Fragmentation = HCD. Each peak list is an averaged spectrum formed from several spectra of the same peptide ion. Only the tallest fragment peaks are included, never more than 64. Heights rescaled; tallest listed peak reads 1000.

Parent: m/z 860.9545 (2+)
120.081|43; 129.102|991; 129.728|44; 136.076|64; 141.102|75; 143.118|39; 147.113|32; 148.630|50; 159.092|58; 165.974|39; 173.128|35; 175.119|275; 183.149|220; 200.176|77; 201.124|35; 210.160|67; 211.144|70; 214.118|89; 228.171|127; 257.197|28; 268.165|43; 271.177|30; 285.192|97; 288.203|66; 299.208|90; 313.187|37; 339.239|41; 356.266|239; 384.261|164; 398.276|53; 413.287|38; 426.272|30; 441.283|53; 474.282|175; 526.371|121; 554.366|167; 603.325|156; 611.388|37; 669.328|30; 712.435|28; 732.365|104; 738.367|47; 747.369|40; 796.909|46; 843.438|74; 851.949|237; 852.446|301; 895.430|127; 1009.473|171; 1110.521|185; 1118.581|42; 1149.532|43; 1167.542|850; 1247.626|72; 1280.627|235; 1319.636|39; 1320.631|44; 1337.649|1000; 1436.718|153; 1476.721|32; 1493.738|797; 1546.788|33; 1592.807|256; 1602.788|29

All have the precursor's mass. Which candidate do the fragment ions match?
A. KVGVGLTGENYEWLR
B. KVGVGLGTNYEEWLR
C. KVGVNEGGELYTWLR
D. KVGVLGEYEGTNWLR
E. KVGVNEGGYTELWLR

(B)
b and y ions matched: 23 for A, 27 for B, 16 for C, 17 for D and 15 for E.

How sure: near certain, 99%
Interpreted peaks: 136.076 -> immonium Y, 159.092 -> immonium W, 175.119 -> y1, 200.176 -> a2, 210.160 -> b2-H2O, 211.144 -> b2-NH3, 214.118 -> int(GVG), 228.171 -> b2, 257.197 -> a3, 268.165 -> b3-NH3, 271.177 -> y2-NH3, 285.192 -> b3, 288.203 -> y2, 313.187 -> int(VGVG), 356.266 -> a4, 384.261 -> b4, 413.287 -> a5, 441.283 -> b5, 474.282 -> y3, 526.371 -> a6, 554.366 -> b6, 603.325 -> y4, 611.388 -> b7, 669.328 -> y11^2, 712.435 -> b8, 732.365 -> y5, 738.367 -> y13-H2O^2, 747.369 -> y13^2, 796.909 -> y14^2, 851.949 -> prec-H2O^2, 852.446 -> prec-NH3^2, 895.430 -> y6, 1009.473 -> y7, 1110.521 -> y8, 1118.581 -> b11, 1149.532 -> y9-H2O, 1167.542 -> y9, 1247.626 -> b12, 1280.627 -> y10, 1319.636 -> y11-H2O, 1320.631 -> y11-NH3, 1337.649 -> y11, 1436.718 -> y12, 1476.721 -> y13-NH3, 1493.738 -> y13, 1546.788 -> b14, 1592.807 -> y14